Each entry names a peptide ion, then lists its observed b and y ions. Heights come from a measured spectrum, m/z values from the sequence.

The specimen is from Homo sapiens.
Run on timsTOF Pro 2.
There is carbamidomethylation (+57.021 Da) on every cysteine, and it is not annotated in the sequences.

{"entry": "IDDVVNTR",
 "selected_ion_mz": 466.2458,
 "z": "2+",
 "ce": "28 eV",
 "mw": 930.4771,
 "mz": [229.1183, 276.1666, 344.1452, 390.2096, 443.2137, 489.2780, 588.3464, 703.3734, 818.4003],
 "intensity": [5, 14, 24, 24, 6, 84, 68, 84, 100],
 "ion": ["b(2)", "y(2)", "b(3)", "y(3)", "b(4)", "y(4)", "y(5)", "y(6)", "y(7)"]}

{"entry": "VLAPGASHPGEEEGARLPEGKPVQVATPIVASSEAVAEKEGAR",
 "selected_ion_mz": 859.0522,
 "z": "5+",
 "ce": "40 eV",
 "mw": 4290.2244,
 "mz": [213.1598, 303.1775, 380.7010, 430.2352, 432.2201, 465.7538, 560.3151, 573.7911, 596.3402, 617.3071, 637.8042, 652.8257, 689.3577, 733.3992, 758.9019, 760.3948, 779.8840, 807.4283, 857.9521, 859.4632, 887.4734, 893.4707, 930.5003, 943.0049, 1007.0342, 1042.0320, 1056.5684, 1059.5430, 1146.5750, 1233.6069, 1304.6440, 1339.6985, 1403.7125],
 "intensity": [71, 15, 12, 27, 44, 49, 47, 30, 87, 33, 52, 69, 63, 28, 28, 41, 49, 49, 95, 27, 51, 100, 13, 28, 51, 57, 24, 37, 57, 23, 52, 26, 26],
 "ion": ["b(2)", "y(3)", "y(7)++", "y(8)++", "y(4)", "y(9)++", "y(5)", "y(11)++", "b(7)", "y(12)++", "b(13)++", "y(13)++", "y(6)", "b(8)", "y(15)++", "y(7)", "b(16)++", "y(16)++", "y(17)++", "y(8)", "b(10)", "y(18)++", "y(9)", "y(19)++", "y(20)++", "b(21)++", "y(21)++", "y(10)", "y(11)", "y(12)", "y(13)", "b(27)++", "y(14)"]}

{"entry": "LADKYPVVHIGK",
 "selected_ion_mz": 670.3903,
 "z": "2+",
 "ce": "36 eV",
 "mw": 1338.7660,
 "mz": [317.2183, 454.2773, 553.3456, 591.3137, 652.4141, 688.3665, 749.4669, 787.4349, 886.5033, 912.5302, 1023.5622, 1040.6251, 1155.6521],
 "intensity": [96, 40, 14, 45, 55, 13, 24, 100, 26, 14, 14, 13, 12],
 "ion": ["y(3)", "y(4)", "y(5)", "b(5)", "y(6)", "b(6)", "y(7)", "b(7)", "b(8)", "y(8)", "b(9)", "y(9)", "y(10)"]}

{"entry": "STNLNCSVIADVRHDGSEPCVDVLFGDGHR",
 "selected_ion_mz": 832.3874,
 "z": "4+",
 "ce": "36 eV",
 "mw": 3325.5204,
 "mz": [303.1299, 369.1993, 401.2037, 416.2140, 484.2263, 530.2569, 541.2477, 686.3273, 688.3162, 690.2875, 801.4002, 870.4101, 900.4686, 1015.4955, 1026.9689, 1076.5031, 1106.9891, 1114.5640, 1134.0166, 1169.5352, 1175.5361, 1263.5710, 1319.1273, 1371.6473],
 "intensity": [41, 47, 49, 27, 25, 72, 86, 49, 39, 46, 100, 54, 26, 26, 41, 13, 44, 25, 58, 28, 48, 39, 61, 11],
 "ion": ["b(3)", "y(3)", "y(7)++", "b(4)", "y(4)", "b(5)", "y(5)", "y(12)++", "y(6)", "b(6)", "y(7)", "b(16)++", "y(8)", "y(9)", "y(18)++", "y(19)++", "b(20)++", "y(10)", "y(20)++", "y(21)++", "b(11)", "b(23)++", "y(24)++", "y(12)"]}

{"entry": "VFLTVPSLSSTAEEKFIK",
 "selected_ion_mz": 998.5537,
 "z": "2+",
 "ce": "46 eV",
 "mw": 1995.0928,
 "mz": [247.1441, 360.2282, 461.2758, 535.3602, 560.3442, 664.4028, 793.4454, 965.5302, 1031.5771, 1052.5623, 1139.5942, 1252.6783, 1339.7103, 1436.7632, 1636.8793],
 "intensity": [8, 29, 100, 50, 31, 41, 20, 8, 9, 31, 39, 44, 22, 43, 46],
 "ion": ["b(2)", "b(3)", "b(4)", "y(4)", "b(5)", "y(5)", "y(6)", "y(8)", "b(10)", "y(9)", "y(10)", "y(11)", "y(12)", "y(13)", "y(15)"]}

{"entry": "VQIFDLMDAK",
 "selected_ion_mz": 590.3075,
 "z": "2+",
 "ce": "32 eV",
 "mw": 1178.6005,
 "mz": [218.1499, 228.1343, 333.1768, 341.2183, 464.2173, 577.3014, 692.3284, 839.3968, 952.4808],
 "intensity": [57, 53, 100, 9, 40, 78, 23, 31, 27],
 "ion": ["y(2)", "b(2)", "y(3)", "b(3)", "y(4)", "y(5)", "y(6)", "y(7)", "y(8)"]}

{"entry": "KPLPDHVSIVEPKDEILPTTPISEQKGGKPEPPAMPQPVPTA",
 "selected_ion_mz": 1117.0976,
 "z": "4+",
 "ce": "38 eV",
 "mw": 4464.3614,
 "mz": [288.1554, 484.2766, 709.3879, 956.0330, 1215.6732, 1334.7043],
 "intensity": [24, 11, 32, 100, 28, 32],
 "ion": ["y(3)", "y(5)", "y(7)", "b(17)++", "b(11)", "y(26)++"]}